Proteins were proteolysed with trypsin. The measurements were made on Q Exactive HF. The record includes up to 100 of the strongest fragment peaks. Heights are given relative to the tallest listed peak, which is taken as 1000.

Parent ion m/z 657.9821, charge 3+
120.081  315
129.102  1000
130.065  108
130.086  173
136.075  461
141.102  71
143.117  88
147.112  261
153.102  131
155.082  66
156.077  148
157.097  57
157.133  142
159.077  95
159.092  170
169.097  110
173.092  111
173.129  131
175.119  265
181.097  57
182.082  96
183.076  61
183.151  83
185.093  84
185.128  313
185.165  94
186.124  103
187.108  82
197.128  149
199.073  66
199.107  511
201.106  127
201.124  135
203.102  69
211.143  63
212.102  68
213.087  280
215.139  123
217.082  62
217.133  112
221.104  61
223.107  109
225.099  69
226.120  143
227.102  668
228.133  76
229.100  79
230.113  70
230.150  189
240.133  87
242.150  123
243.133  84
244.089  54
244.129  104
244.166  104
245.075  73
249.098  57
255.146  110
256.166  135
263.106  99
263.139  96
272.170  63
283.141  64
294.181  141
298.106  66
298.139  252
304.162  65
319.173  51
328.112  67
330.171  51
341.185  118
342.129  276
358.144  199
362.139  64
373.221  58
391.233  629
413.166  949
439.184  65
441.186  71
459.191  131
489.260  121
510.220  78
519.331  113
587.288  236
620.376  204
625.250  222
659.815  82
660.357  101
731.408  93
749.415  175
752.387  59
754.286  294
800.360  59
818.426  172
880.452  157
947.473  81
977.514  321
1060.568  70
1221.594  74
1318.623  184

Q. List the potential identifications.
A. GAIPEADPDEPMETKPFK
Reliability: 0.99
Next best: none found

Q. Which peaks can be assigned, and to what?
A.
mz,ion
120.081,Imm-F
129.102,y1-H2O
130.086,y1-NH3
147.112,y1
242.150,b3
294.181,y2
298.139,internal PEA
328.112,internal DPD
342.129,internal PDE
358.144,internal EPM
362.139,internal MET
373.221,y3-H2O
391.233,y3
413.166,internal PEAD
439.184,internal PDEP
459.191,internal PMET
489.260,y8²⁺
510.220,internal PEADP
519.331,y4
587.288,internal PMETK
620.376,y5
625.250,internal PEADPD
659.815,y11²⁺
731.408,y6-H2O
749.415,y6
880.452,y7
977.514,y8
1221.594,y10
1318.623,y11

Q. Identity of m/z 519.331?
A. At m/z 519.331: y4, corresponding to the last 4 residues (KPFK), charge 1+.

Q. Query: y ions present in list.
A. y1, y2, y3, y4, y5, y6, y7, y8, y10 and y11.